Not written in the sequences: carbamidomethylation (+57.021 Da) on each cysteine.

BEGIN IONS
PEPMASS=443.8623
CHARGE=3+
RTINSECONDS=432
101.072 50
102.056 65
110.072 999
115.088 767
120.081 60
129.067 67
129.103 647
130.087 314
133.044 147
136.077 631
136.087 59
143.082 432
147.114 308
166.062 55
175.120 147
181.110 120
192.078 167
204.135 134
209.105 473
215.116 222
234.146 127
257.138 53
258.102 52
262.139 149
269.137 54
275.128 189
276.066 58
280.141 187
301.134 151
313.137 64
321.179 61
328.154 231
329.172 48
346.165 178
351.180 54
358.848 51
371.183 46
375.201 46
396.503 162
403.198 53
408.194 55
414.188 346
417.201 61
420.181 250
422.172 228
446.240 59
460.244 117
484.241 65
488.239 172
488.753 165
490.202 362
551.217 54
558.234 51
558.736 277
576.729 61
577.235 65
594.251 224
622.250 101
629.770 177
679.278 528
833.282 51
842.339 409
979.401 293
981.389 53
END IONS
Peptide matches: {"AAAHHYGAQ(+0.98)CDK": 0.99}
Modified residues: deamidation on Q9 | Formula: C55H80N18O19S | Precursor mass error: +6.2 ppm | Matched intensity: 76% | Source protein: NADH dehydrogenase [ubiquinone] 1 alpha subcomplex subunit 8 (NDUFA8, P51970) | Location: 27-38 | Protein's organism: Homo sapiens | Residues whose order the peaks leave open: none
Peaks accounted for:
- 110.072: imm(H)
- 115.088: a2
- 129.103: y1-H2O
- 136.077: imm(Y)
- 679.278: y6
- 209.105: internal AH
- 143.082: b2
- 842.339: y7
- 490.202: y8^2
- 130.087: y1-NH3
- 147.114: y1
- 979.401: y8
- 558.736: y9^2
- 420.181: y11^3
- 422.172: y3
- 594.251: y10^2
- 275.128: internal HH
- 280.141: internal AAH
- 346.165: internal AHH
- 629.770: y11^2
- 488.239: b5
- 396.503: y10^3
- 262.139: y2
- 133.044: imm(C(cam))
- 181.110: internal AH-CO
- 460.244: a5
- 622.250: y5
- 129.067: internal GA
- 417.201: internal AAHH
- 276.066: internal CD
- 351.180: b4
- 551.217: y4
- 101.072: internal GA-CO

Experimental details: Biological source: Homo sapiens. Experimental condition: method: Q Exactive, LC-MS/MS. Digestion protease: trypsin. Which fragmentation method? HCD.